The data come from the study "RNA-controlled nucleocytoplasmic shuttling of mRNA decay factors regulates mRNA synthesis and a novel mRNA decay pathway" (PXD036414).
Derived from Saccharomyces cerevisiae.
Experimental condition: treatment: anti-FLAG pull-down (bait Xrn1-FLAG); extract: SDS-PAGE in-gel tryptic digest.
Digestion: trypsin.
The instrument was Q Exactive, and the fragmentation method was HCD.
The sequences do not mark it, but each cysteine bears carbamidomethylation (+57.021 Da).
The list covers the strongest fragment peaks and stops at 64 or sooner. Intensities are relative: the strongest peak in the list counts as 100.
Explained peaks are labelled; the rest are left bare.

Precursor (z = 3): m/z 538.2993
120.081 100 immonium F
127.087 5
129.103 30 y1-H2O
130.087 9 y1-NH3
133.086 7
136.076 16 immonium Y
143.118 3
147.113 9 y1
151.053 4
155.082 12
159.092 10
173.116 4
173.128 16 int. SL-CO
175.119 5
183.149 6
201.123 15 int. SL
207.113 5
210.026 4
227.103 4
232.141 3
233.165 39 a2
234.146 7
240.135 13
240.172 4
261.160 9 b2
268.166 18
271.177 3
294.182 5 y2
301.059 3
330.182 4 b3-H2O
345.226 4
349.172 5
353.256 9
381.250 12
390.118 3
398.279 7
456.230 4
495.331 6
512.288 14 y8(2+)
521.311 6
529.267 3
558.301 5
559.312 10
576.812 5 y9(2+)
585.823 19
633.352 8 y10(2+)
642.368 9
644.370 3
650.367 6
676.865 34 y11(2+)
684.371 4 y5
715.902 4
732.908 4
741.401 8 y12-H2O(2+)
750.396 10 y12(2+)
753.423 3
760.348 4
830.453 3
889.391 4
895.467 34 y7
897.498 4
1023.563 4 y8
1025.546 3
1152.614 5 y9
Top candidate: LFSLEKPNLNYFK [confident, 99%]
Modifications: none; Theoretical neutral mass: 1611.8661 Da; Error: +6.2 ppm; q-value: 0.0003; Source protein: SWI/SNF chromatin-remodeling complex subunit SWI1 (SWI1, P09547); Protein positions: 1046-1058; Protein's organism: Saccharomyces cerevisiae; Observed mass: 1611.876 Da; Order not shown by the fragments: P7-N8, L9-Y11